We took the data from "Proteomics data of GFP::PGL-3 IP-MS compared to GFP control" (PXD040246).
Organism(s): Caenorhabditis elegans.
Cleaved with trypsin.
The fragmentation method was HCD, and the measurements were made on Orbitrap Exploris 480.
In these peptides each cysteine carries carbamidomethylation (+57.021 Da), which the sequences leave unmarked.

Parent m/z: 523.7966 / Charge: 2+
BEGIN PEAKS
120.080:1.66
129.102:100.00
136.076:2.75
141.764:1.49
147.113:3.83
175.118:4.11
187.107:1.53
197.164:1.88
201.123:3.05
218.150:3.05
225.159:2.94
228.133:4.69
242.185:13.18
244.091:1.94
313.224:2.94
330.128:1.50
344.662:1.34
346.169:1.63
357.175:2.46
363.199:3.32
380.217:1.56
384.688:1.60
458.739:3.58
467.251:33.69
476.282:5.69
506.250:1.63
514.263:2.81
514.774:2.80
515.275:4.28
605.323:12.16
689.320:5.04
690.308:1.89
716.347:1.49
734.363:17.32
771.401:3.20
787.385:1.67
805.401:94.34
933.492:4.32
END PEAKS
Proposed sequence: LKAEELSTR
Confidence in the match: firm, 99%
Mods: none; Calculated mass: 1045.5768 Da; Bond coverage: 7 of 8; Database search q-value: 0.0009; Protein: RNA helicase (ddx-46, Q965K2); Residues: 792-800; Precursor neutral mass: 1045.579 Da
Fragment assignments:
BEGIN PEAKS
120.080:1.66 [unknown]
129.102:100.00 [unknown]
136.076:2.75 [unknown]
141.764:1.49 [unknown]
147.113:3.83 [unknown]
175.118:4.11 [y1]
187.107:1.53 [unknown]
197.164:1.88 [unknown]
201.123:3.05 [int(LS)]
218.150:3.05 [unknown]
225.159:2.94 [b2-NH3]
228.133:4.69 [unknown]
242.185:13.18 [b2]
244.091:1.94 [unknown]
313.224:2.94 [b3]
330.128:1.50 [int(AEE)]
344.662:1.34 [unknown]
346.169:1.63 [y3-NH3]
357.175:2.46 [unknown]
363.199:3.32 [y3]
380.217:1.56 [unknown]
384.688:1.60 [unknown]
458.739:3.58 [y8-NH3++]
467.251:33.69 [y8++]
476.282:5.69 [y4]
506.250:1.63 [unknown]
514.263:2.81 [unknown]
514.774:2.80 [unknown]
515.275:4.28 [precursor-NH3++]
605.323:12.16 [y5]
689.320:5.04 [unknown]
690.308:1.89 [unknown]
716.347:1.49 [y6-H2O]
734.363:17.32 [y6]
771.401:3.20 [unknown]
787.385:1.67 [y7-H2O]
805.401:94.34 [y7]
933.492:4.32 [y8]
END PEAKS